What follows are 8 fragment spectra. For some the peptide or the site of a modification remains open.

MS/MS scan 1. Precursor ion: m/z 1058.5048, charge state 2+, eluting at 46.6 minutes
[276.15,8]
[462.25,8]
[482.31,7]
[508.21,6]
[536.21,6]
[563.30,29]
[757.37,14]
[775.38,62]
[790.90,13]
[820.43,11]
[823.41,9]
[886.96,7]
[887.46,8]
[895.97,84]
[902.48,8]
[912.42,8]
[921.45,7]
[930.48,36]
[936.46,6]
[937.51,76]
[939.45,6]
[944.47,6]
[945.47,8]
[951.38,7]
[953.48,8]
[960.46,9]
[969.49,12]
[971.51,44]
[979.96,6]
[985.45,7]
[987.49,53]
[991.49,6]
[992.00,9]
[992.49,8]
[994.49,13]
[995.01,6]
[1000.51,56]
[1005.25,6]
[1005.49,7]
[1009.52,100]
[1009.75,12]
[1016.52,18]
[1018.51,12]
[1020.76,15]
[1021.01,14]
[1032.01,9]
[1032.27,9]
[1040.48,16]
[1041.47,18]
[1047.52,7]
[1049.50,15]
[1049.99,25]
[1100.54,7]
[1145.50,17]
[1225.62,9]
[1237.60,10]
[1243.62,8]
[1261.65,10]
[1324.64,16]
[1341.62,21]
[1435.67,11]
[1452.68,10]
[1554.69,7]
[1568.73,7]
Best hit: ASS[Phospho]PIKQSHEPVPDTSVEK
Chance of being right: 95%
Backbone bonds with an ion: 12 of 18; Precursor neutral mass: 2114.995 Da; Residues the ladder does not order: A1-S3, P4-I5, P11-V12, P13-D14, S16-V17
Peak identities: y2 276.15 | y4 462.25 | b5 536.21 | y5 563.30 | y7-H2O 757.37 | y7 775.38 | y14++ 790.90 | y16-H2O++ 886.96 | y16-NH3++ 887.46 | y16++ 895.97 | b17-NH3++ 912.42 | y17-H3PO4++ 930.48 | b18-H3PO4++ 936.46 | y9-H2O 953.48 | y9 971.51 | b18++ 985.45 | prec-H3PO4++ 1009.52 | b10-H3PO4 1047.52 | prec-H2O++ 1049.50 | prec-NH3++ 1049.99 | y10 1100.54 | b10 1145.50 | y11 1237.60 | b12-H3PO4 1243.62 | y12 1324.64 | b12 1341.62 | y13-NH3 1435.67 | y13 1452.68

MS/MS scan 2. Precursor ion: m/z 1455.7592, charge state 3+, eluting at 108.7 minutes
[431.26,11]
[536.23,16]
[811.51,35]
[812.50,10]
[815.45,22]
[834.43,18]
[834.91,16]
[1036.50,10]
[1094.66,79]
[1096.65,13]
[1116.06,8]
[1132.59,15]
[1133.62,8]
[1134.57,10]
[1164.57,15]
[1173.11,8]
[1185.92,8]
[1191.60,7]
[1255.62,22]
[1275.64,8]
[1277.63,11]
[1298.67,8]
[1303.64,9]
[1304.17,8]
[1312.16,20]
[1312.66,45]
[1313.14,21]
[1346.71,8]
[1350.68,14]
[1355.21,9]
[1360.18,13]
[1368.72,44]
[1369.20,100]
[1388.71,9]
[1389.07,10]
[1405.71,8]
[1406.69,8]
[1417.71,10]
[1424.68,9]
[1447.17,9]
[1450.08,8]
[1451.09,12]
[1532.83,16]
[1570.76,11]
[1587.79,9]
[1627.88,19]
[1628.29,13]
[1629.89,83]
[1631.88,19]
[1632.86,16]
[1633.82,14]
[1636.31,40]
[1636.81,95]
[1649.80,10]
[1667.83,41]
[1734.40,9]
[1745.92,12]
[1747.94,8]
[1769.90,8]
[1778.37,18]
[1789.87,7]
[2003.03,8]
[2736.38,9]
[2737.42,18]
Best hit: VNLSQDLEHQLQNIIQELNLEILPPPEDPSVPVALNIGK, carrying a calcium ion in place of two protons (+37.947 Da) at an undetermined site
Chance of being right: 40%
Not ruled out: anything else 60%
Precursor neutral mass: 4364.256 Da
Peak identities: y4 431.26 | y8 811.51 | y16++ 815.45 | b9 1036.50 | y11 1094.66 | b19++ 1134.57 | b10 1164.57 | b21++ 1255.62 | b11 1277.63 | b22-NH3++ 1303.64 | b22++ 1312.16 | b22++ isotope 1312.66 | b23-NH3++ 1360.18 | b23++ 1368.72 | b12 1405.71 | prec-NH3+++ 1450.08 | y15 1532.83 | y16 1629.89 | b14 1632.86 | b28++ 1636.31 | b28++ isotope 1636.81 | b15 1745.92 | b23 2736.38

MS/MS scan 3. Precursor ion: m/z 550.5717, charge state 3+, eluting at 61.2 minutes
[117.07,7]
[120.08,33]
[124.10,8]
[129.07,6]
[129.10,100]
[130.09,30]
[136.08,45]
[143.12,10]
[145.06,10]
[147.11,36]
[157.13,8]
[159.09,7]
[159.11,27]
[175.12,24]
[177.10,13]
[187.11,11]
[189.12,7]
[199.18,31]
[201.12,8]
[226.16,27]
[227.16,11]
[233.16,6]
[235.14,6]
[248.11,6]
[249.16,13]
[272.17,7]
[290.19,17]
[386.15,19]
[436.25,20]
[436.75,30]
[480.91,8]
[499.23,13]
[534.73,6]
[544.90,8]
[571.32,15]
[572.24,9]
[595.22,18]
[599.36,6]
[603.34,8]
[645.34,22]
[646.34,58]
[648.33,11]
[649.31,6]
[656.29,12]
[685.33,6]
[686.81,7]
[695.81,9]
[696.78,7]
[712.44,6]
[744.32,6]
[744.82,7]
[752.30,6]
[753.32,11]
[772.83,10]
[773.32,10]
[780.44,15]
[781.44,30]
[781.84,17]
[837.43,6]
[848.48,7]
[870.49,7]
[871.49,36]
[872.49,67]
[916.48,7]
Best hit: unassigned
Precursor neutral mass: 1648.693 Da

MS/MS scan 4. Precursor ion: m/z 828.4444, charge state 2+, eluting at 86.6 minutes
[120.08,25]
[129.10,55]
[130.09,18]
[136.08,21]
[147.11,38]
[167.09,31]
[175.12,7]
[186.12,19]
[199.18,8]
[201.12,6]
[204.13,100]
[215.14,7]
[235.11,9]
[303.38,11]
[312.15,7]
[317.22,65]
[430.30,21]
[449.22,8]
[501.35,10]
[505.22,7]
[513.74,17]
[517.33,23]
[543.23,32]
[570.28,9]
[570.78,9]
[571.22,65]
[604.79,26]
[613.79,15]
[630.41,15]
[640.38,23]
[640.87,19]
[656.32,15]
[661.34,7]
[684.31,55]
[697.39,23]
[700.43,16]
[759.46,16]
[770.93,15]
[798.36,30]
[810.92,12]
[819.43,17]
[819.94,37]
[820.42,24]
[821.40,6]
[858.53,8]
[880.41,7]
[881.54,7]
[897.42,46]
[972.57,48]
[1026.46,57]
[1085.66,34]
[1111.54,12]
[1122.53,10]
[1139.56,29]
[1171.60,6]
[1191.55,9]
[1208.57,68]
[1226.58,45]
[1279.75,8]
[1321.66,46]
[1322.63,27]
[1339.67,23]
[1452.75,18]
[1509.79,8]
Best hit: DFNH[Carbamidomethyl]INVELSLLGK
Chance of being right: 75%
Not ruled out: anything else 25%
Precursor neutral mass: 1654.874 Da
Peak identities: Imm-F 120.08 | y1-H2O 129.10 | y1-NH3 130.09 | y1 147.11 | y2-H2O 186.12 | internal LS 201.12 | y2 204.13 | a2 235.11 | y3 317.22 | y4 430.30 | b7++ 449.22 | b8-NH3++ 505.22 | b8++ 513.74 | y5 517.33 | a4 543.23 | b9++ 570.28 | b9++ isotope 570.78 | b4 571.22 | b10-H2O++ 604.79 | b10++ 613.79 | y6 630.41 | y11++ 640.38 | a5 656.32 | b11-H2O++ 661.34 | b5 684.31 | y12++ 697.39 | y7 759.46 | y13++ 770.93 | b6 798.36 | prec-H2O++ 819.43 | prec-NH3++ 819.94 | y8 858.53 | b7-NH3 880.41 | b7 897.42 | y9 972.57 | b8 1026.46 | y10 1085.66 | b9-NH3 1122.53 | b9 1139.56 | b10-H2O 1208.57 | b10 1226.58 | y11 1279.75 | b11-H2O 1321.66 | b11-NH3 1322.63 | b11 1339.67 | b12 1452.75 | b13 1509.79

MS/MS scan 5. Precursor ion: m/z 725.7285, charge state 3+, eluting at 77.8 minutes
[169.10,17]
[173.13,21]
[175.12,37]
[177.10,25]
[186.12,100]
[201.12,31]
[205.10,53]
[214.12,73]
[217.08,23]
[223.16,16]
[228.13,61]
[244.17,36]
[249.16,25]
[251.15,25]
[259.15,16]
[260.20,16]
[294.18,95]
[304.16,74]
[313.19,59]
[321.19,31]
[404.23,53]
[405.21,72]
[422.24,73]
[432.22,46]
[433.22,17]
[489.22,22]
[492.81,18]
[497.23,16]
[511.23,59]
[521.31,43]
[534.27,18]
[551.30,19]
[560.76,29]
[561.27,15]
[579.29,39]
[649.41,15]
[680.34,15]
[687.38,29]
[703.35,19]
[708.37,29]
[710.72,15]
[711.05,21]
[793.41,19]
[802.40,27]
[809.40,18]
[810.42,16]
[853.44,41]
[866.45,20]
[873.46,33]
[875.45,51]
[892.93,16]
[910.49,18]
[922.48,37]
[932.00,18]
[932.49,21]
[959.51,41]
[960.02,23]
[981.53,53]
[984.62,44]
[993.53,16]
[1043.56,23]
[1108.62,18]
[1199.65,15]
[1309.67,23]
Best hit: NVVLPTETEVAPAKDVTLLK with a potassium ion in place of a proton (+37.956 Da) (unlocalised)
Chance of being right: 40%
Not ruled out: anything else 60%
Precursor neutral mass: 2174.164 Da
Peak identities: a2 186.12 | b2 214.12 | y2 260.20 | b3 313.19 | y9++ 492.81 | y16-H2O++ 866.45 | y16++ 875.45 | b17-H2O++ 892.93 | y17++ 932.00 | y18++ 981.53 | y9 984.62

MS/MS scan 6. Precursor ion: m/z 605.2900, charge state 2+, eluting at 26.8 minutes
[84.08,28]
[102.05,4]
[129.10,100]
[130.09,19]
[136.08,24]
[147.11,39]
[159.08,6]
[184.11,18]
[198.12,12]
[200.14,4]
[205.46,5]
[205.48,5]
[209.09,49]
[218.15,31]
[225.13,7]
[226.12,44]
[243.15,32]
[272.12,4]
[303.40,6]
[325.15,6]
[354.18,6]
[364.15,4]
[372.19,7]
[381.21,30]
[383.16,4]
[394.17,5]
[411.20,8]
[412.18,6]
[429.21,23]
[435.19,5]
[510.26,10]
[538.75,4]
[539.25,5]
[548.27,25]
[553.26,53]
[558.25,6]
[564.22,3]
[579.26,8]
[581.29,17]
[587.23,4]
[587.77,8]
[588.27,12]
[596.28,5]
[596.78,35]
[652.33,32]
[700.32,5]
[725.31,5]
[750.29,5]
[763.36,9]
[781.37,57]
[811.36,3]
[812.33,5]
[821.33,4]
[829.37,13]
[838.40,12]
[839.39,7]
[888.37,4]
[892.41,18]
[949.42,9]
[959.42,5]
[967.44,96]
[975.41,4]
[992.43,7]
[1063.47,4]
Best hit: NKE[Carbamidomethyl]EAAEYAK
Chance of being right: 75%
Not ruled out: anything else 25%
Precursor neutral mass: 1208.565 Da
Peak identities: Imm-K-NH3 84.08 | Imm-E 102.05 | y1-H2O 129.10 | y1-NH3 130.09 | Imm-Y 136.08 | y1 147.11 | y2-H2O 200.14 | y2 218.15 | b2-H2O 225.13 | b2-NH3 226.12 | b2 243.15 | internal EAA 272.12 | internal AEY 364.15 | y3 381.21 | b3-H2O 411.20 | b3-NH3 412.18 | b3 429.21 | internal AAEY 435.19 | y4 510.26 | y9++ 548.27 | b4 558.25 | y5 581.29 | prec-NH3++ 596.78 | y6 652.33 | b6 700.32 | y7-H2O 763.36 | y7 781.37 | b7-H2O 811.36 | b7 829.37 | y8-H2O 949.42 | y8 967.44 | b8-NH3 975.41 | b8 992.43 | b9 1063.47

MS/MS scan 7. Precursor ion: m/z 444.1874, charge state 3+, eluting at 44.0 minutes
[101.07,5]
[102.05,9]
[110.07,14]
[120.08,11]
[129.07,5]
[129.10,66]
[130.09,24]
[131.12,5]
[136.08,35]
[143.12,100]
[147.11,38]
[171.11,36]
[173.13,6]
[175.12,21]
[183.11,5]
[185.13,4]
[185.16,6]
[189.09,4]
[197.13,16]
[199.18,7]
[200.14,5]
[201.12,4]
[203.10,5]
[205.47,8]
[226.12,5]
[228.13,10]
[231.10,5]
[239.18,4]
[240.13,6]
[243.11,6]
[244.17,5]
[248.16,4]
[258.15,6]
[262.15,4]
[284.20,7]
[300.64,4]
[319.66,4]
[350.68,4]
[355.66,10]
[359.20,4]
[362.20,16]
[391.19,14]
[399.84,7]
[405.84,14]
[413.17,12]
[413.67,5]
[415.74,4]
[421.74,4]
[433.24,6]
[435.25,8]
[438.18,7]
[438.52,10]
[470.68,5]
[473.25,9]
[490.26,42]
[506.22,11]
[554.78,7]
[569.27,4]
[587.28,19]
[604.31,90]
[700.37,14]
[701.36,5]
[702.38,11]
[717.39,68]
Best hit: no confident match
Precursor neutral mass: 1329.540 Da

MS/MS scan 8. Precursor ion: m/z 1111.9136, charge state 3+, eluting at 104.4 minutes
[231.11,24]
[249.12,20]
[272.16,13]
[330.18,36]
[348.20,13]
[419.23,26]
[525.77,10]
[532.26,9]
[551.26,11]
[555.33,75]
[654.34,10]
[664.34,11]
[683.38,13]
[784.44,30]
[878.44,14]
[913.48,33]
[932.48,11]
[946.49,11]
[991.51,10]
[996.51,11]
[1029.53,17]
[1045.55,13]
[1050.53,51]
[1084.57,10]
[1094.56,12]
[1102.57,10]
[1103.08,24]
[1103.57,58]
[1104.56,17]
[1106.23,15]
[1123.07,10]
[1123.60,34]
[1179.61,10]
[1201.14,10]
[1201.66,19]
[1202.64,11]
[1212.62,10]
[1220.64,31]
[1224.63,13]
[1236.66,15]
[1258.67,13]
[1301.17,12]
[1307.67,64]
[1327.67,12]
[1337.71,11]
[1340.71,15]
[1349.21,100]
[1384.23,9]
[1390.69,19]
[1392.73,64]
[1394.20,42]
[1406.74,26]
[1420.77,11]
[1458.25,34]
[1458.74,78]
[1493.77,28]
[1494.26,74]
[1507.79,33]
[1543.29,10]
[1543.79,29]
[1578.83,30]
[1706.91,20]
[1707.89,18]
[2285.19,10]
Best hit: unidentified
Precursor neutral mass: 3332.719 Da

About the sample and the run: The biological source of the sample is Homo sapiens. Enzyme: trypsin. Recorded with HCD fragmentation (instrument: Q Exactive HF).